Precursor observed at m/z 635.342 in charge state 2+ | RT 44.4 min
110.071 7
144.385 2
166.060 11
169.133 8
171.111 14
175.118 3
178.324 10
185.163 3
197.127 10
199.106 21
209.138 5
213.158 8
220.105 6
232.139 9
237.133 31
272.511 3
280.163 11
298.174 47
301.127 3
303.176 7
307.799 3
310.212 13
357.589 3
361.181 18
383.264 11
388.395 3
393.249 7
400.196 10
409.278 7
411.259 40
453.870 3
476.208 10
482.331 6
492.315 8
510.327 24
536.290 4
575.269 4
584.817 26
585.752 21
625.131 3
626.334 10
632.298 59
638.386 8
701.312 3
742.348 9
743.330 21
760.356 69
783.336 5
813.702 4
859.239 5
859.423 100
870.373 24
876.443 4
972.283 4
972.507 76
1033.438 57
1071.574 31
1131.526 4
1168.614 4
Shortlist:
1. TPVLVQGVDEGR [99%]
Bond coverage: 10 of 11
Observed mass: 1268.669 Da
Marked peaks:
110.071 7 ?
144.385 2 ?
166.060 11 ?
169.133 8 internal PV-CO
171.111 14 a2
175.118 3 y1
178.324 10 ?
185.163 3 internal VL-CO
197.127 10 internal PV
199.106 21 b2
209.138 5 ?
213.158 8 internal VL
220.105 6 ?
232.139 9 y2
237.133 31 ?
272.511 3 ?
280.163 11 b3-H2O
298.174 47 b3
301.127 3 ?
303.176 7 ?
307.799 3 ?
310.212 13 internal PVL
357.589 3 ?
361.181 18 y3
383.264 11 a4
388.395 3 ?
393.249 7 b4-H2O
400.196 10 ?
409.278 7 internal PVLV
411.259 40 b4
453.870 3 ?
476.208 10 y4
482.331 6 a5
492.315 8 b5-H2O
510.327 24 b5
536.290 4 y10 2+
575.269 4 ?
584.817 26 y11 2+
585.752 21 ?
625.131 3 ?
626.334 10 precursor-H2O 2+
632.298 59 y6
638.386 8 b6
701.312 3 ?
742.348 9 y7-H2O
743.330 21 y7-NH3
760.356 69 y7
783.336 5 ?
813.702 4 ?
859.239 5 ?
859.423 100 y8
870.373 24 ?
876.443 4 ?
972.283 4 ?
972.507 76 y9
1033.438 57 ?
1071.574 31 y10
1131.526 4 ?
1168.614 4 ?
Further peaks fit a co-eluting peptide: VHYSSMFDAGR, 2+, precursor 635.29. Ions: b2 (237.13), y3 (303.18), b3 (400.20), y7 (783.34), y8 (870.37), y9 (1033.44)

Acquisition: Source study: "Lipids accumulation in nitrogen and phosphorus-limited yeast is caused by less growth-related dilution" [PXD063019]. Organisms in this study: Yarrowia lipolytica and Rhodotorula toruloides. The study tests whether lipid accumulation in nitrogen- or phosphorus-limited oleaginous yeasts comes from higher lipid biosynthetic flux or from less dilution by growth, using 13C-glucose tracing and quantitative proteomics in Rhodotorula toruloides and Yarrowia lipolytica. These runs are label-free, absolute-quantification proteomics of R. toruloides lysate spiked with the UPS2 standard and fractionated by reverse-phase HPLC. The sample: strain: IFO0880; material: cells; method: label-free data-dependent acquisition, Orbitrap Fusion Lumos. The proteins were cleaved with trypsin. Acquired with HCD fragmentation.